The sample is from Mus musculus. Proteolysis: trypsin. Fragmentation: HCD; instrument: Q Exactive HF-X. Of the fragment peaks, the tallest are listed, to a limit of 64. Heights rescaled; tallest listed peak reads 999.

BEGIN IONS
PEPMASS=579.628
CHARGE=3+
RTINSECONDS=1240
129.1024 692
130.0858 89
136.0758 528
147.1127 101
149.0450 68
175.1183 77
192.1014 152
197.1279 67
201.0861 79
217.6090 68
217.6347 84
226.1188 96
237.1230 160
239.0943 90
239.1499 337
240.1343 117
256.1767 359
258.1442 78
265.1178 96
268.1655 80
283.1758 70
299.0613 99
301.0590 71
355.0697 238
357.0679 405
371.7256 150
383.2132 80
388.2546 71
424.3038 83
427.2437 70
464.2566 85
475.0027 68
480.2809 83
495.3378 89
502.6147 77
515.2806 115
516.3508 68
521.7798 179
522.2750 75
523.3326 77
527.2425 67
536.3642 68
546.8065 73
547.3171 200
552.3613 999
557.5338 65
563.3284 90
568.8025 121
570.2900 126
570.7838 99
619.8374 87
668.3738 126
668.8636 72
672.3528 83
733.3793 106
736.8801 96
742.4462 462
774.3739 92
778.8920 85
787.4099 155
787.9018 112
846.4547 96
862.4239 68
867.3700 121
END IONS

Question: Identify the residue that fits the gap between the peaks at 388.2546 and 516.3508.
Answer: A difference of 128.0962 is observed; it matches lysine (K), residue mass 128.0950.

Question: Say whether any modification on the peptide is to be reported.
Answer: No, nothing to report.

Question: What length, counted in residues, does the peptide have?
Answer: Length: 14 residues.

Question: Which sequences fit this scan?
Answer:
#1 YTEKESEQPEKLQK (confidence 0.99)

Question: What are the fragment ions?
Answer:
147.1127: y1
388.2546: y3
516.3508: y4
742.4462: y6
371.7256: y6²⁺
672.3528: y11²⁺
736.8801: y12²⁺
787.4099: y13²⁺
265.1178: b2
867.3700: b7
129.1024: y1-H2O
130.0858: y1-NH3
258.1442: y2-NH3
427.2437: y7-NH3²⁺
778.8920: y13-NH3²⁺
237.1230: a2
136.0758: immonium Y

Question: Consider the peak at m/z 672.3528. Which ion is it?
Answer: At m/z 672.3528 the ion is y11²⁺, which denotes the last 11 residues (KESEQPEKLQK), charge 2+.

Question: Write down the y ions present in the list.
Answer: y1, y3, y4, y6, y11, y12 and y13.

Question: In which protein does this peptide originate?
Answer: E3 ubiquitin-protein ligase RBBP6 (Rbbp6, P97868), residues 1363 to 1376.